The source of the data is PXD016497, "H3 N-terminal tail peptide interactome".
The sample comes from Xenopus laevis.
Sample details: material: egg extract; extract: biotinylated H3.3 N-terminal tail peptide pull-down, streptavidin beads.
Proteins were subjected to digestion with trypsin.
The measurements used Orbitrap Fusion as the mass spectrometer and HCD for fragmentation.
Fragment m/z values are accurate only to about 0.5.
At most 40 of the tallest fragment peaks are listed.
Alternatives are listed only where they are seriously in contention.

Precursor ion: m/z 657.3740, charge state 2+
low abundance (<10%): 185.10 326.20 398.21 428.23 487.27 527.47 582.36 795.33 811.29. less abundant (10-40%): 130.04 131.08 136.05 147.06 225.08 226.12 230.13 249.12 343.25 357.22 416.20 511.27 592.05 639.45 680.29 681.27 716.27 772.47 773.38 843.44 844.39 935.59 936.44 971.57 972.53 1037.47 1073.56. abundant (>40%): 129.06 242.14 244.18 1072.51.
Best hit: LQTQASASVAIPK
How sure: very high, 99%
Calculated mass: 1312.7351 Da
Matched intensity: 60%
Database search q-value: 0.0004
Protein's organism: Xenopus laevis
Precursor neutral mass: 1312.733 Da
Residues whose order the peaks leave open: L1-Q2, S6-S8
Fragment matches: 147.06 y1, 244.18 y2, 357.22 y3, 428.23 y4, 527.47 y5, 772.47 y8, 843.44 y9, 971.57 y10, 1072.51 y11, 242.14 b2, 129.06 y1-H2O, 225.08 b2-NH3, 326.20 b3-NH3, 343.25 b3 or y7^2+, 773.38 y8 M+1, 844.39 y9 M+1, 1073.56 y11 M+1